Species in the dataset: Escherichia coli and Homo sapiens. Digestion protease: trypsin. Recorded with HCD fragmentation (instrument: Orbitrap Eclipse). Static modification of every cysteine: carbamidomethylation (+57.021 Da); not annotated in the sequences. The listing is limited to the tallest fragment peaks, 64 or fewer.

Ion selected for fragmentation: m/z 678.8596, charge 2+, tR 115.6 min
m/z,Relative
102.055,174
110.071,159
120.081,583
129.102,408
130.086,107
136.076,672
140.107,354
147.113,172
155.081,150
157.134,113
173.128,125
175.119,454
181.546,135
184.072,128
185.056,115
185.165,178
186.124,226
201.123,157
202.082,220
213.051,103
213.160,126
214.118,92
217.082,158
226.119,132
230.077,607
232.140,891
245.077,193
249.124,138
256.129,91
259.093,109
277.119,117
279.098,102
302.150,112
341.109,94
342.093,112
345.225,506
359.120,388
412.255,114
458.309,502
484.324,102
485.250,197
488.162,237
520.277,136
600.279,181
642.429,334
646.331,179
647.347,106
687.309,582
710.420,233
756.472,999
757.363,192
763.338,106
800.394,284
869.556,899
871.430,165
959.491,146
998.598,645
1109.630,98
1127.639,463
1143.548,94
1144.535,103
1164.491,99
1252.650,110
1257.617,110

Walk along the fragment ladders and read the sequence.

Taking the precursor at m/z 678.8596 with its charge of 2+, we get a neutral mass of 1355.705 Da.

y ladder, read from the C-terminal end, beginning with water plus a proton (19.018):
y1 175.119: +156.101 = R
y2 232.140: +57.021 = G
y3 345.225: +113.085 = L/I
y4 458.309: +113.084 = L/I
y? 642.429: +184.120 = a gap consistent with A + L/I
y? 756.472: +114.043 = N
y? 869.556: +113.084 = L/I
y? 998.598: +129.042 = E
y? 1127.639: +129.041 = E
End of the y ladder to MH+: 229.07 = a gap consistent with D + N

The b ladder begins at 1.007 (a proton) and is read from the N-terminus:
b2 230.077: +229.070 = a gap consistent with D + N
b3 359.120: +129.043 = E
b4 488.162: +129.042 = E

Combined: {229.070}EELN{184.120}LLGR. These steps give only the mass of each gap. L stands for leucine or isoleucine, which have the same mass.

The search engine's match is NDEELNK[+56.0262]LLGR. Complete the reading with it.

Gap 229.070 -> ND (229.070)
Gap 184.120 -> K[+56.0262] (184.121)
Total: 1355.704 Da calculated, 1355.705 Da from the precursor.

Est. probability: 90%
Ions assigned: 102.055 immonium E | 175.119 y1 | 202.082 a2 | 213.051 b2-NH3 | 217.082 int. DE-CO | 230.077 b2 | 232.140 y2 | 245.077 int. DE | 259.093 int. EE | 341.109 b3-H2O | 342.093 b3-NH3 | 345.225 y3 | 359.120 b3 | 412.255 int. LNK[+56.0262] | 458.309 y4 | 488.162 b4 | 642.429 y5 | 756.472 y6 | 869.556 y7 | 998.598 y8 | 1109.630 y9-H2O | 1127.639 y9